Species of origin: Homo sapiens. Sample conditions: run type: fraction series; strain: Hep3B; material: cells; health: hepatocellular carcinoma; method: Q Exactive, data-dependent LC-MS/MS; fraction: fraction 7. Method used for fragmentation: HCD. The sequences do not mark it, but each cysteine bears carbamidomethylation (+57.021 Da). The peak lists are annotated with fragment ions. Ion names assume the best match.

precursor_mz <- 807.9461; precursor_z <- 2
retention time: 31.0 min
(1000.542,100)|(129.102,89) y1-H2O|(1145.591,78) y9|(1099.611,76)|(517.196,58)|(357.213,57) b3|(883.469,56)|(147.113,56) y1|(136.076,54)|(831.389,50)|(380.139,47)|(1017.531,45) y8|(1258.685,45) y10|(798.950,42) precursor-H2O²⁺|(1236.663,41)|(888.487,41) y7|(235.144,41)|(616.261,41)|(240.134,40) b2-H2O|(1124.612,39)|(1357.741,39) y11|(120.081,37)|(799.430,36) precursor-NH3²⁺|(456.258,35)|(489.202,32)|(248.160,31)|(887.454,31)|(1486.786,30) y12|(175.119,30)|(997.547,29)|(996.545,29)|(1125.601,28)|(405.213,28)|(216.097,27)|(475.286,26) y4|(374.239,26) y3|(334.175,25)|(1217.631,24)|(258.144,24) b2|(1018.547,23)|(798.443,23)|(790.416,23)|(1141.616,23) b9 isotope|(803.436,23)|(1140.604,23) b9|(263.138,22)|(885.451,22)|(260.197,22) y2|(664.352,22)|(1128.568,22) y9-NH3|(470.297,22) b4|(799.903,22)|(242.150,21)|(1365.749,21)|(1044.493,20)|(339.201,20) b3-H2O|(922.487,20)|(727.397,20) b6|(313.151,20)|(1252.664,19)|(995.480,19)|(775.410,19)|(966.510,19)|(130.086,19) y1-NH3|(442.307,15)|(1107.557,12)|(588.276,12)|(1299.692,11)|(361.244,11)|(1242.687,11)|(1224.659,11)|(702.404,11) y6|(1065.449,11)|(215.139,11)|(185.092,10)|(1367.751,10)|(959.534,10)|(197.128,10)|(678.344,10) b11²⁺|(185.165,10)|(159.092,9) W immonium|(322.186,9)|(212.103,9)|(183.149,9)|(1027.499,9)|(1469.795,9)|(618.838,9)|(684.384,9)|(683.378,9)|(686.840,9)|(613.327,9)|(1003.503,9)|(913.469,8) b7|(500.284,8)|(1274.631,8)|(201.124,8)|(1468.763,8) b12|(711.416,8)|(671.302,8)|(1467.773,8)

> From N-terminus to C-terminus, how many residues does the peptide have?
Residue count: 13.

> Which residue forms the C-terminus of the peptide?
Lysine, written K.

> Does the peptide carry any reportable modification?
No, none.

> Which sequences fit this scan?
KEVIQEWNLTNIK (confidence 0.99)

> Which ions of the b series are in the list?
b2, b3, b4, b6, b7, b9, b11 and b12.

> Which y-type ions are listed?
y1, y2, y3, y4, y6, y7, y8, y9, y10, y11 and y12.

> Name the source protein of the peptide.
Talin-1 (TLN1, Q9Y490), residues 345 to 357.